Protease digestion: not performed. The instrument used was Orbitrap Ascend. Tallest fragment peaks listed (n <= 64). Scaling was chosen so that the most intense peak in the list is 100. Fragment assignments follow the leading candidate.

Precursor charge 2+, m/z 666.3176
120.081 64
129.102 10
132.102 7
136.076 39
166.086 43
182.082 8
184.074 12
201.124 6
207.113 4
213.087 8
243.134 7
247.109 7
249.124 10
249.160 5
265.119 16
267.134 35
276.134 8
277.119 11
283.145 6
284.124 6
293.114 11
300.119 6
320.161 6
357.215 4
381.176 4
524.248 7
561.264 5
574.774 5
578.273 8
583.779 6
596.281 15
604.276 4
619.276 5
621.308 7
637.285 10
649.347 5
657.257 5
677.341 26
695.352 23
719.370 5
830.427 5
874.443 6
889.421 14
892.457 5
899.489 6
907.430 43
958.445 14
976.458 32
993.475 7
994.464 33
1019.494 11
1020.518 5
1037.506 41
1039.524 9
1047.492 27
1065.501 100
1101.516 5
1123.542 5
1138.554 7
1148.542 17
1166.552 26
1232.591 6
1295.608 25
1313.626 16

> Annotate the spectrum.
120.081 imm F | 136.076 imm Y | 166.086 y1 | 213.087 int. PD | 249.124 y2-18 | 265.119 a2 | 267.134 y2 | 293.114 b2 | 300.119 int. PDS | 320.161 y3-18 | 524.248 b9-18^2 | 574.774 b10-18^2 | 578.273 b4-18 | 583.779 b10^2 | 596.281 b4 | 619.276 y6-18 | 637.285 y6 | 677.341 b5-18 | 695.352 b5 | 874.443 y8-18 | 889.421 b7-18 | 892.457 y8 | 907.430 b7 | 976.458 b8-18 | 994.464 b8 | 1037.506 a9 | 1039.524 y9 | 1047.492 b9-18 | 1065.501 b9 | 1138.554 a10 | 1148.542 b10-18 | 1166.552 b10

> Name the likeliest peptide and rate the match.
#1 EYFRVPDSATF	0.99

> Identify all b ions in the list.
b2, b4, b5, b7, b8, b9 and b10.

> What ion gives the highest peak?
Ion b9 is the peak at m/z 1065.501: the first 9 residues (EYFRVPDSA), charge 1+.

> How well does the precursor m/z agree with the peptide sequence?
Theory gives m/z 666.3170; the error is then +1.0 ppm.

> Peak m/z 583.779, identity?
The peak at m/z 583.779 comes from b10^2, that is, the first 10 residues (EYFRVPDSAT), charge 2+.